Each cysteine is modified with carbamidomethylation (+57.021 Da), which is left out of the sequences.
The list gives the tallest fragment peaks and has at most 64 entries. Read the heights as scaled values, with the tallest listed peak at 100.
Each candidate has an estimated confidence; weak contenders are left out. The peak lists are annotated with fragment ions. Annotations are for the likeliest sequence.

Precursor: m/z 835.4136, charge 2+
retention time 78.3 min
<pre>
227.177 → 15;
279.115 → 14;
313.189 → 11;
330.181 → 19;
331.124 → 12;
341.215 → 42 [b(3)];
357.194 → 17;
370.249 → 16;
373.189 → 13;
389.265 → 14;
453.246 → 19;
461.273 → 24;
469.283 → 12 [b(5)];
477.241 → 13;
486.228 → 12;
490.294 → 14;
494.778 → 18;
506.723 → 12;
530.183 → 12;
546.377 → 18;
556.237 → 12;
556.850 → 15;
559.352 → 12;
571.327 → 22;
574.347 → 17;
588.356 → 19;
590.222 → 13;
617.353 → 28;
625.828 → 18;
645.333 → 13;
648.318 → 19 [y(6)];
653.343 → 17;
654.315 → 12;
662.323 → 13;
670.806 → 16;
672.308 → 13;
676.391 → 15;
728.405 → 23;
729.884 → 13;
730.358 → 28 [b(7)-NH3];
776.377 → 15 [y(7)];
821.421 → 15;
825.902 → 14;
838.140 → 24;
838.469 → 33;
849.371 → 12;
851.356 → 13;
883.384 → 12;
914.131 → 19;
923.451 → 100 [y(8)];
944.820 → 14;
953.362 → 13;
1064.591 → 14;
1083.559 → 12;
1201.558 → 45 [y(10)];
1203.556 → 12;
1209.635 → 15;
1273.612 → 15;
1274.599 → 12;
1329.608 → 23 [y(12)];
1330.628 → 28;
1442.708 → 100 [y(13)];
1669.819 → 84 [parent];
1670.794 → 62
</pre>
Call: NILGAFMFQGDDITK - probable, 90%
Modifications: none
Theoretical neutral mass: 1668.8181 Da
Precursor error: -3.3 ppm
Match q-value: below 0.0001
Measured neutral mass: 1668.813 Da
Stretches of unproven order: N1-I2, G4-A5, F6-M7, G10-K15

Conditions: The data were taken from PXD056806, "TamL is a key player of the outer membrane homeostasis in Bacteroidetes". The sample under study is from Flavobacterium johnsoniae. Sample conditions: medium: CYE medium. Enzyme used for proteolysis: trypsin. Measurements were performed with timsTOF Pro as the instrument.